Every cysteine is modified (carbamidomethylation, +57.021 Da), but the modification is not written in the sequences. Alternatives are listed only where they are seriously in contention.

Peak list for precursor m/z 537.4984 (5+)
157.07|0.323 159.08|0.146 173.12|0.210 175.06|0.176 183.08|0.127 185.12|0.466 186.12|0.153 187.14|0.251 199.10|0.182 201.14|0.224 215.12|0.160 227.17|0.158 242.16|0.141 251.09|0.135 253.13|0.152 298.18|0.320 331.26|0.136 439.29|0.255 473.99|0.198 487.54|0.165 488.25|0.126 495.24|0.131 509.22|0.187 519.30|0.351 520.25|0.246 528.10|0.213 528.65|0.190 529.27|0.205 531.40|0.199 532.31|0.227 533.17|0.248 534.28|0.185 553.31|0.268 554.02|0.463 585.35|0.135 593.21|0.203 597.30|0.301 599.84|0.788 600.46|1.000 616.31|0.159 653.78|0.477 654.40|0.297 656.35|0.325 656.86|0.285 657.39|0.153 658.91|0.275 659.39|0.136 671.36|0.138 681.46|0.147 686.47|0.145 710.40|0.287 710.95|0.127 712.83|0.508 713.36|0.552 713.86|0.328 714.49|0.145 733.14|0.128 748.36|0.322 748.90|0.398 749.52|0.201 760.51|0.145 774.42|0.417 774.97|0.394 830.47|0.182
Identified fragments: 774.42 = y14^2+, 157.07 = y1-H2O or y2^2+, 298.18 = b3-H2O, 710.40 = y12^2+, 553.31 = y4, 201.14 = b2, 173.12 = a2, 593.21 = b5, 175.06 = y1, 183.08 = b2-H2O
Candidate: LSDYNVQTSQGAILQALRTALKHR - 0.90
PTMs: none
Error: -0.3 ppm
Explained intensity: 16%
From protein: Cytosolic phospholipase A2 delta (PLA2G4D, Q86XP0)
Position in protein: 784-807
Protein's organism: Homo sapiens

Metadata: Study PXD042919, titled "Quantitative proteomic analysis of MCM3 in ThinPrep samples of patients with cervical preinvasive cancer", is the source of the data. Sample from Homo sapiens. The sample: material: cervical cytology cells (ThinPrep liquid-based sample); method: Orbitrap Fusion Lumos, DDA. Proteolysis was carried out with trypsin. MS2 resolution: low (0.5 m/z tolerance).